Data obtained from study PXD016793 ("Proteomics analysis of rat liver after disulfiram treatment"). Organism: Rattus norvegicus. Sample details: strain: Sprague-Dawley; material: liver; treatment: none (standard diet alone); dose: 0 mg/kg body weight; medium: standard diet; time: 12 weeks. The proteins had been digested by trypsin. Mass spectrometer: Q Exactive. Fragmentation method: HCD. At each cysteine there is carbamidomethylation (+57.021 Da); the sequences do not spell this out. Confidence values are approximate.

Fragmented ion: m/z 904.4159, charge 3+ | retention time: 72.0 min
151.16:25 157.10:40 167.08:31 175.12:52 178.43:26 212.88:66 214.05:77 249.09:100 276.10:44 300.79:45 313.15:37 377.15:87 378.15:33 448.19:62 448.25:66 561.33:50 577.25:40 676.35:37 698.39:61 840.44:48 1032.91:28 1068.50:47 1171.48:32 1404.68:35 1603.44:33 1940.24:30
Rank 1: TM(+15.99)QAQPYSTM(+15.99)HNSNNYLHLSVSR - 90%
PTMs: oxidation on M2 and oxidation on M10 | Molecular formula: C113H175N35O39S2 | Calculated monoisotopic mass: 2710.2228 Da | Error: +1.1 ppm | Backbone bonds with an ion: 9 of 22 | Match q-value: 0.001 | Protein match: Complement C3 (C3, P01026) | Location: 439-461 | Organism: Rattus norvegicus
Fragment ions: 175.12 [y1], 249.09 [b2], 276.10 [internal-M(+15.99)Q], 313.15 [b3-64], 377.15 [b3], 448.19 [b4], 448.25 [y4], 561.33 [y5], 698.39 [y6], 1068.50 [y18^2], 1171.48 [b10]